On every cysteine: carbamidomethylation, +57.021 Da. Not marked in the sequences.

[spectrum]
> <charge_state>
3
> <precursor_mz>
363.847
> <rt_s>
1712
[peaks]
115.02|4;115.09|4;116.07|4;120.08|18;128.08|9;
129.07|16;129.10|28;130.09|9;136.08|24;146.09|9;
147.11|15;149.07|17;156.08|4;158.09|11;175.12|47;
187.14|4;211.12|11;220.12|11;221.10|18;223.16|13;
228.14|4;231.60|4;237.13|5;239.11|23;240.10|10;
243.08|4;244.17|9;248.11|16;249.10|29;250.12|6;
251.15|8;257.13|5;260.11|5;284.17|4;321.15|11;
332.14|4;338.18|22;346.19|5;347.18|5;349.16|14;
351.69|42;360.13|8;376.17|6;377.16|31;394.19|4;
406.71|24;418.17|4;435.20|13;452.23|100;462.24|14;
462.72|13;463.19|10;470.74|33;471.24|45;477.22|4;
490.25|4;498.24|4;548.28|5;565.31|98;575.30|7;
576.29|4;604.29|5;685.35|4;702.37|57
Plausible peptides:
* MQQHINYR (very strong, 99%)
Chemical formula: C46H72N16O13S
Explained intensity: 52%
Bonds covered: 6 of 7
Protein: Sm protein B (778458, Q2F5W1)
Protein positions: 9-16
Neutral mass: 1088.519 Da
Marked peaks:
immonium Y: 136.08
y1-NH3: 158.09
y1: 175.12
int. HI-CO: 223.16
int. IN: 228.14
b2-NH3: 243.08
int. HI: 251.15
int. QQ: 257.13
b2: 260.11
y2-NH3: 321.15
y2: 338.18
y5++: 351.69
int. QQH: 394.19
y3-NH3: 435.20
y3: 452.23
y7-NH3++: 471.24
y4-NH3: 548.28
y4: 565.31
y5-NH3: 685.35
y5: 702.37

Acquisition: The origin of the sample is Bombyx mori. Conditions of this sample: material: whole animal; time: egg, freshly laid (white); stage: egg. The proteins underwent trypsin digestion. Instrument and fragmentation method: Orbitrap Exploris 480, HCD.